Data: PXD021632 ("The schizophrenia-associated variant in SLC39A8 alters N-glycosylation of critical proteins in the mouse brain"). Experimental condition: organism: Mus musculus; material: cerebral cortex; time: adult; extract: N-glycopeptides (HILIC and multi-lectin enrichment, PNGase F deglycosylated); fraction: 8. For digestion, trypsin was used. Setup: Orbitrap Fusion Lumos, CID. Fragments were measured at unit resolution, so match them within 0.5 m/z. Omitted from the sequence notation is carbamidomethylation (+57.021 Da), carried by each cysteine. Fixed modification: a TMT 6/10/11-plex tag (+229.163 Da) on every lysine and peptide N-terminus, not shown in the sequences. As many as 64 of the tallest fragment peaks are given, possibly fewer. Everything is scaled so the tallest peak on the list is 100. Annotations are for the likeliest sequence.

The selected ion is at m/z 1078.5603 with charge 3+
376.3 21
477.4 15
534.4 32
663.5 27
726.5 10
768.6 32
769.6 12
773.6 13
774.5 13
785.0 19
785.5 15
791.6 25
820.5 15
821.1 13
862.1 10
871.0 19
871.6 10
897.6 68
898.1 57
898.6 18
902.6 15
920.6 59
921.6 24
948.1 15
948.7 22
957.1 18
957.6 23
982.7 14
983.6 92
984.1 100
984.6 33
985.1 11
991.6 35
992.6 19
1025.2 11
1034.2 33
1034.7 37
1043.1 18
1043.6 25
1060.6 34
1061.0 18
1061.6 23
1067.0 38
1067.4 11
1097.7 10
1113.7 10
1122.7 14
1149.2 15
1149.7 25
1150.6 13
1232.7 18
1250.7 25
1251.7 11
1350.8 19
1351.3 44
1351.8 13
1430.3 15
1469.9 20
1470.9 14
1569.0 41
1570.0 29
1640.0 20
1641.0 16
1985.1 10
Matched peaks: y1+ 376.3 | y2+ 477.4 | y3+ 534.4 | y4+ 663.5 | y5+ 791.6 | y6+ 920.6 | y7+ 991.6 | y9+ 1149.7 | y10+ 1250.7 | b5+ 768.6 | b7+ 982.7 | b8+ 1097.7 | b12+ 1469.9 | b13+ 1569.0 | b13++ 785.0 | b14+ 1640.0 | b14++ 820.5 | b15++ 871.0 | b17++ 957.1 | b19++ 1043.1 | b25++ 1350.8 | y5-H2O+ 773.6 | y6-H2O+ 902.6 | y10-H2O+ 1232.7 | b15-H2O++ 862.1 | b16-H2O++ 897.6 | b17-H2O++ 948.1 | b19-H2O++ 1034.2 | b5+ iso1 769.6 | y6+ iso1 921.6 | y9+ iso1 1150.6 | b12+ iso1 1470.9 | b13+ iso1 1570.0 | b14+ iso1 1641.0
Proposed sequence: LN(+0.98)PNVTLDGDSLVATATATASAEQEGTK
Est. probability: 50%
Other contenders: LNPN(+0.98)VTLDGDSLVATATATASAEQEGTK - 45%